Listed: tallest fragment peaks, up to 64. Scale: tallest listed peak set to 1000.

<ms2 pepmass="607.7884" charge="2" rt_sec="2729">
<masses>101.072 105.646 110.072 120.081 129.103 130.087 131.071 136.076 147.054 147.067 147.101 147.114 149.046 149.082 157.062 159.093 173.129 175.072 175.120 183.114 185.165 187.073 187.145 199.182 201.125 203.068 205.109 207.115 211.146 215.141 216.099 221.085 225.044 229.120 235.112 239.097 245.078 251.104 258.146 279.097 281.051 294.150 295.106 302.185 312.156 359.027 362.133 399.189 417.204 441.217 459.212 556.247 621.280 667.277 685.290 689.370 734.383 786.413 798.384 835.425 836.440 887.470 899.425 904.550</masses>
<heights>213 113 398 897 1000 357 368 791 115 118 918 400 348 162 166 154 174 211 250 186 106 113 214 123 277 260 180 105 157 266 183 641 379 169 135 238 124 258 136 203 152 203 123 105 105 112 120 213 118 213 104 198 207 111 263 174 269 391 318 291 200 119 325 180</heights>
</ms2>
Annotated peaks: y1-H2O at 129.103, Imm-F at 120.081, y1 at 147.114, y1-NH3 at 130.087, y7 at 899.425, y6 at 798.384, y7-CH4SO at 835.425, y5 at 685.290, b2 at 203.068, b4-H2O at 399.189, y3 at 441.217, a2 at 175.072, y2 at 294.150, y4 at 556.247, b4 at 417.204, y5-H2O at 667.277, int. TIED at 459.212
Sequence: SDLTIEDFM(ox)K
Confidence in the match: 0.99
Modified residues: oxidation on M9
Elemental formula: C52H83N11O20S
Share of listed intensity explained: 34%
Backbone bonds with an ion: 8 of 9
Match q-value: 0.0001
Measured neutral mass: 1213.562 Da
Order not shown by the fragments: S1-D2

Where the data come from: Sample: Saccharomyces cerevisiae. Sample conditions: material: mitochondria; genotype: fmp40 deletion; method: Orbitrap Exploris 480, DDA positive mode. Protease for the digest: trypsin. Ions fragmented via HCD.